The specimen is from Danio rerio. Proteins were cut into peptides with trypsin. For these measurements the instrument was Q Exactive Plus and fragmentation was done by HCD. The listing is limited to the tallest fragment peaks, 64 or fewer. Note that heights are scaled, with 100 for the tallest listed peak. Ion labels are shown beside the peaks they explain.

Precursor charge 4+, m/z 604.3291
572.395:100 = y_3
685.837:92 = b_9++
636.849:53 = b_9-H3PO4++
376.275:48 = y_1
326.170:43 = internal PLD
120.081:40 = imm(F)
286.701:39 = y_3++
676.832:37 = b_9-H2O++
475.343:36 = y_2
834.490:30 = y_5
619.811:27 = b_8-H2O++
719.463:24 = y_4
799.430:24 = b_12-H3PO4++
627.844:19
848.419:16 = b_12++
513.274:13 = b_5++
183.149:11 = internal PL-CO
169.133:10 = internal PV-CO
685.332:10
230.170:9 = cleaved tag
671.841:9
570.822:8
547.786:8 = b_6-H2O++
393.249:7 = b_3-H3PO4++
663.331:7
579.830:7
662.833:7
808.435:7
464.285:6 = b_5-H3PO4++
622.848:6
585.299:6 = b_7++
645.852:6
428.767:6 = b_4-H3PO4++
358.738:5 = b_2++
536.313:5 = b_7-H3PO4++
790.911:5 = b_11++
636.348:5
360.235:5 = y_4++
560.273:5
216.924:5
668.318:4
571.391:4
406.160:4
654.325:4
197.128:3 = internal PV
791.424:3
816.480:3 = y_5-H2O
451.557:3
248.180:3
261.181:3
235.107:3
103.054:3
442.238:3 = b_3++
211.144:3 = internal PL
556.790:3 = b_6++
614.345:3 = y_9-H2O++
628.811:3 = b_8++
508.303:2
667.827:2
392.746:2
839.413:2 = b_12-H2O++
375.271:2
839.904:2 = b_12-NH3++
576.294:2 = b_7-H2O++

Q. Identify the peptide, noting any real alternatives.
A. (+229.16)-K(+229.16)ES(+79.97)AASGSNPLDFPVK(+229.16)
How sure: very strong, 99%
Also possible: none